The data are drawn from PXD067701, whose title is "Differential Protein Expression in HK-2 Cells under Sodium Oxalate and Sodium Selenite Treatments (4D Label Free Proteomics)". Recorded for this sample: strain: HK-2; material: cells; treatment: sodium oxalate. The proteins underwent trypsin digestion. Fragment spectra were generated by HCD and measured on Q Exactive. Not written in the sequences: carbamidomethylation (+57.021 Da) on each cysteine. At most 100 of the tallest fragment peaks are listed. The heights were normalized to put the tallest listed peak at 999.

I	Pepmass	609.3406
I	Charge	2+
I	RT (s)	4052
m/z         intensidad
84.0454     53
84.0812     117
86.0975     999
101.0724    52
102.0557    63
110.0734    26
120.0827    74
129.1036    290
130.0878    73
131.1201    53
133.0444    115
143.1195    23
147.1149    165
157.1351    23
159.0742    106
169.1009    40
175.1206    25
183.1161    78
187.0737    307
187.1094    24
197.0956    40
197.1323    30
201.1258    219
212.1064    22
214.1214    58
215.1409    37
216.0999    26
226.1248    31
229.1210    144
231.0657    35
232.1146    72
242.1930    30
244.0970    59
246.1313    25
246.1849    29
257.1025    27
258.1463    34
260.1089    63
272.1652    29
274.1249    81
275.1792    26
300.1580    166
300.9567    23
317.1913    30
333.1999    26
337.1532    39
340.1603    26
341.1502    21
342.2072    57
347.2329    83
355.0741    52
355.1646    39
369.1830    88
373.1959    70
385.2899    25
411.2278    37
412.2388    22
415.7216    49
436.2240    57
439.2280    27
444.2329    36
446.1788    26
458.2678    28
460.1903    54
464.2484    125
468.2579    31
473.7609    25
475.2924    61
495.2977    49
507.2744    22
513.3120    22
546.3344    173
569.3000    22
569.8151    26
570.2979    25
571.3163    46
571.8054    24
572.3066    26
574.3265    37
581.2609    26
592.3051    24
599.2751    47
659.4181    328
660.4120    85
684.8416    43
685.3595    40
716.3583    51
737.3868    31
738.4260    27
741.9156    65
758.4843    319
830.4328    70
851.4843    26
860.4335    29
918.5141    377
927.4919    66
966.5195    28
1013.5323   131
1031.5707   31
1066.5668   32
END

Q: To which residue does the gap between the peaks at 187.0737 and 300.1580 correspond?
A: With a residue mass of 113.0841, leucine or isoleucine (L/I) matches the gap of 113.0843.

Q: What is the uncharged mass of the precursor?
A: 1216.667 Da, found by subtracting 1.00728 from the m/z and multiplying the difference by 2.

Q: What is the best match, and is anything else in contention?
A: DALCVLAQTVK (prob. 99%)

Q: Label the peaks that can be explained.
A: 84.0454 (imm Q-17); 84.0812 (imm K-17); 86.0975 (imm L/I); 101.0724 (imm Q); 129.1036 (y1-18); 130.0878 (y1-17); 133.0444 (imm C(cam)); 147.1149 (y1); 159.0742 (a2); 183.1161 (TV-18 internal); 187.0737 (b2); 201.1258 (TV internal); 232.1146 (CV-28 internal); 246.1313 (LC-28 internal); 246.1849 (y2); 260.1089 (CV internal); 272.1652 (a3); 274.1249 (LC internal); 300.1580 (b3); 347.2329 (y3); 373.1959 (LCV internal); 444.2329 (ALCV internal); 458.2678 (y4-17); 460.1903 (b4); 475.2924 (y4); 546.3344 (y5); 659.4181 (y6); 758.4843 (y7); 918.5141 (y8)

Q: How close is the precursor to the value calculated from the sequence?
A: The theoretical m/z is 609.3316, which gives an error of +14.8 ppm.

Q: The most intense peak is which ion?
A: At m/z 86.0975: imm L/I, corresponding to the immonium ion of leucine or isoleucine.